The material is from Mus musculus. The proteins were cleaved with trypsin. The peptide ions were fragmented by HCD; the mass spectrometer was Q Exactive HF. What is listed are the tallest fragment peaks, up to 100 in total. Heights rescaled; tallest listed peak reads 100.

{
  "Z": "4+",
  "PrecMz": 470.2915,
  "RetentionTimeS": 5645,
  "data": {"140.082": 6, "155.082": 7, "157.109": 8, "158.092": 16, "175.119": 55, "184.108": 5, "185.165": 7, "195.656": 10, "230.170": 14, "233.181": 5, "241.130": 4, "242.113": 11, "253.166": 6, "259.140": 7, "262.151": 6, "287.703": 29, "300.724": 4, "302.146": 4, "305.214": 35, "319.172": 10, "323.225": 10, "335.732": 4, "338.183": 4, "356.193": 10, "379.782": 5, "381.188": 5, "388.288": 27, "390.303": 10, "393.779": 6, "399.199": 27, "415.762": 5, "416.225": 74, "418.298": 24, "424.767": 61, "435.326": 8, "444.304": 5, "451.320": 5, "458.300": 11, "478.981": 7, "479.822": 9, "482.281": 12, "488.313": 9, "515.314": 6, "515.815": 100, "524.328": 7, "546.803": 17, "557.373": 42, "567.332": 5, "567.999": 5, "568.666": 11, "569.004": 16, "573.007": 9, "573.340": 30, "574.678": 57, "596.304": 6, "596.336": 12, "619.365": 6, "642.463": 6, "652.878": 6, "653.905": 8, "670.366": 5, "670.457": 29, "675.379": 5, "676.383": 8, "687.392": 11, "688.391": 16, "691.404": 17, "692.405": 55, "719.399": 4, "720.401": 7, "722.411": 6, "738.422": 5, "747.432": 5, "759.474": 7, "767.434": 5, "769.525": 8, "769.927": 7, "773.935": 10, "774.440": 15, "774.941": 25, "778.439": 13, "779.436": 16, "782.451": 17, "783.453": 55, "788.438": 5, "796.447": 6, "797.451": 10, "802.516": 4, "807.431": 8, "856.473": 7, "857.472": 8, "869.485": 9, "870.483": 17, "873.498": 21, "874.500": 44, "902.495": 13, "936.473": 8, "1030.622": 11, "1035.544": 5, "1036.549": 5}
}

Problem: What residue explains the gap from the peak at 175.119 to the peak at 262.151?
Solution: The match is serine (S): gap 87.032, residue mass 87.032.

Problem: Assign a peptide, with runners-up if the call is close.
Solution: [+304.2071]-IRLVEDK[+304.2071]PGSR [99%]

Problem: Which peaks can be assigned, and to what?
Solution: 175.119 (y1); 262.151 (y2); 319.172 (y3); 416.225 (y4); 424.767 (y5²⁺); 482.281 (y6²⁺); 546.803 (y7²⁺); 596.336 (y8²⁺); 652.878 (y9²⁺); 418.298 (b1); 287.703 (b2²⁺); 393.779 (b4²⁺); 458.300 (b5²⁺); 1030.622 (b6); 515.815 (b6²⁺); 488.313 (b7³⁺); 157.109 (y1-H2O); 158.092 (y1-NH3); 302.146 (y3-NH3); 399.199 (y4-NH3); 415.762 (y5-H2O²⁺); 722.411 (y10-NH3²⁺); 557.373 (b2-NH3); 670.457 (b3-NH3); 335.732 (b3-NH3²⁺); 769.525 (b4-NH3); 390.303 (a1); 155.082 (PG internal); 242.113 (PGS internal); 305.214 (tag ion)

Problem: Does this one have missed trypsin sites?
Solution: Uncut after R2; total 1.

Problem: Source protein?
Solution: Serine/arginine-rich splicing factor 4 (Srsf4, Q8VE97), residues 170 to 180.

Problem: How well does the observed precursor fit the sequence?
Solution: The calculated value is m/z 470.2909, and the resulting error is +1.3 ppm.

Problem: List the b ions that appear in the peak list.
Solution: b1, b2, b4, b5, b6 and b7.